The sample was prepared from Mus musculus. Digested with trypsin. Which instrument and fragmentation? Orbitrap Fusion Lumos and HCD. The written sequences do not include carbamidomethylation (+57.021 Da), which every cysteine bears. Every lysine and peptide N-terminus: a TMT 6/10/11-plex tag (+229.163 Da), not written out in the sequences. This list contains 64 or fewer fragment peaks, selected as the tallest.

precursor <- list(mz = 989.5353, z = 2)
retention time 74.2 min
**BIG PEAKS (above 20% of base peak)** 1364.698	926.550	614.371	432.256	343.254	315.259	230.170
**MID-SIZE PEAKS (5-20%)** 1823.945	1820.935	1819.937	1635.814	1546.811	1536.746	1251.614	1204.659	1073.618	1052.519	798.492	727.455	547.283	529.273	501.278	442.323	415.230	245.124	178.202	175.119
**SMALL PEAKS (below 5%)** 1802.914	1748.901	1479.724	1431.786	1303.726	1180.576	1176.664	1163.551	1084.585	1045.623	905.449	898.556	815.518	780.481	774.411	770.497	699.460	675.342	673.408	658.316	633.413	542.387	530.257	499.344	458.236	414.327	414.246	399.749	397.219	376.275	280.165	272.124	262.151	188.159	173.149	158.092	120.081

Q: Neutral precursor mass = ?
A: The calculation (m/z − 1.00728) × 2 returns 1977.056 Da.

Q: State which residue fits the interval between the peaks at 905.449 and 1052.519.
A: Peak-to-peak difference 147.070; matches phenylalanine (F), residue mass 147.068.

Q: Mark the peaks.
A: imm. F 120.081 | y1-17 158.092 | y1 175.119 | intact tag 230.170 | y2-17 245.124 | y2 262.151 | int(VGD) 272.124 | a1 315.259 | b1 343.254 | y4-18 414.246 | a2 414.327 | y4-17 415.230 | y4 432.256 | b2 442.323 | b3 499.344 | y5-18 529.273 | y5-17 530.257 | y5 547.283 | b4 614.371 | y6-17 658.316 | y6 675.342 | a5 699.460 | b5 727.455 | a6 770.497 | y7 774.411 | b6-18 780.481 | b6 798.492 | a7 898.556 | y8 905.449 | b7 926.550 | a8 1045.623 | y9 1052.519 | b8 1073.618 | y10-17 1163.551 | a9 1176.664 | y10 1180.576 | b9 1204.659 | y11 1251.614 | b10 1303.726 | y12 1364.698 | b11 1431.786 | y13 1479.724 | y14 1536.746 | b12 1546.811 | y15 1635.814

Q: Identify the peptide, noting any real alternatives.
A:
1) IVGDLAQFMVQN[Deamidated]GLSR (near certain)

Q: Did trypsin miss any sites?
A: No missed sites.

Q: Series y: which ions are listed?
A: y1, y2, y4, y5, y6, y7, y8, y9, y10, y11, y12, y13, y14 and y15.

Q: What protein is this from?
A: Pyruvate carboxylase, mitochondrial (Pc, Q05920), residues 913 to 928; it is shared, with other genes numbering 1.